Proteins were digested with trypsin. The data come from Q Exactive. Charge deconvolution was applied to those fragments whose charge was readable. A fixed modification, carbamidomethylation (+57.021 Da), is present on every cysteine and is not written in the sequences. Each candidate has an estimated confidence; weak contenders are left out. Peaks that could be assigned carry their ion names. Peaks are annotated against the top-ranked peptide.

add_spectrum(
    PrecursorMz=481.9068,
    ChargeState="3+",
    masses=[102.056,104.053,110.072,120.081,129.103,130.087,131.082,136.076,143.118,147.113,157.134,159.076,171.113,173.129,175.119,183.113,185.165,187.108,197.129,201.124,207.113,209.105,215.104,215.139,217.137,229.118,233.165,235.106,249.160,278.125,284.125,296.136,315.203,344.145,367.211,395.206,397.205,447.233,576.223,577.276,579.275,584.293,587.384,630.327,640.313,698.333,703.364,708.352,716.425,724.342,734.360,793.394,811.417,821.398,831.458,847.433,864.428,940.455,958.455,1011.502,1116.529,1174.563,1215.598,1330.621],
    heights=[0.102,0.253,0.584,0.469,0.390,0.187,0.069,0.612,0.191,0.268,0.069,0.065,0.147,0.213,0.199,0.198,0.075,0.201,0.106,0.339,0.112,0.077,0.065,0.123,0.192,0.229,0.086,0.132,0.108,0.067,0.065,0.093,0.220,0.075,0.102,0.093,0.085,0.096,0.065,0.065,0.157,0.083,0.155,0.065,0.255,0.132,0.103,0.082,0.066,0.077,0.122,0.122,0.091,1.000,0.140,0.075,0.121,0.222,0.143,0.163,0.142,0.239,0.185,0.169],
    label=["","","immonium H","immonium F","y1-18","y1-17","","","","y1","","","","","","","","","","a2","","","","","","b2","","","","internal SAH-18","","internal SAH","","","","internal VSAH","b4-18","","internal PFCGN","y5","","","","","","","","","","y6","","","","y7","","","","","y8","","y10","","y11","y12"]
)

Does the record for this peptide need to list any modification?
Negative.

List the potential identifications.
#1 LDVSAHPFCGNVK | 0.99

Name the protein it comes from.
carboxypeptidase Taq (Tb11.02.0100, Q386R0), residues 230 to 242.